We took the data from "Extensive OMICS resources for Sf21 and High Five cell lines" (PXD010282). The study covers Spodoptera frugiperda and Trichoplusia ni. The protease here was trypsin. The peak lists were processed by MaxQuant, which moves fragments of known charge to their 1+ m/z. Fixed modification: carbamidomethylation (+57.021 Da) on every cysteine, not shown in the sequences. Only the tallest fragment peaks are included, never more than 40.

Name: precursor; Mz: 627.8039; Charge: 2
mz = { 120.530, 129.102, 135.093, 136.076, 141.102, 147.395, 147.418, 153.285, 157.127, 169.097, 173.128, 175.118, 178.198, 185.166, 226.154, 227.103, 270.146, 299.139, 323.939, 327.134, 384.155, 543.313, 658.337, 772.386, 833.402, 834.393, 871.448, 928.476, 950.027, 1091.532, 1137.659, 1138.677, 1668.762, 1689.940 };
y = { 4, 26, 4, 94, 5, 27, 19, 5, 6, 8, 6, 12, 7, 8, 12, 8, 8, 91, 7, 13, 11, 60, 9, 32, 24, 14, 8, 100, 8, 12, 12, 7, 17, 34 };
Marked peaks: y9 928.476; imm(Y) 136.076; a2 299.139; y5 543.313; y7 772.386; y1-H2O 129.102; b2 327.134; y10 1091.532; b3 384.155; y6 658.337; y8 871.448
Putative peptide: YYGVNDPVAEK (0.99)
Modified residues: none | Chemical formula: C57H83N13O19 | Theoretical neutral mass: 1253.5928 Da | Mass error: +0.3 ppm | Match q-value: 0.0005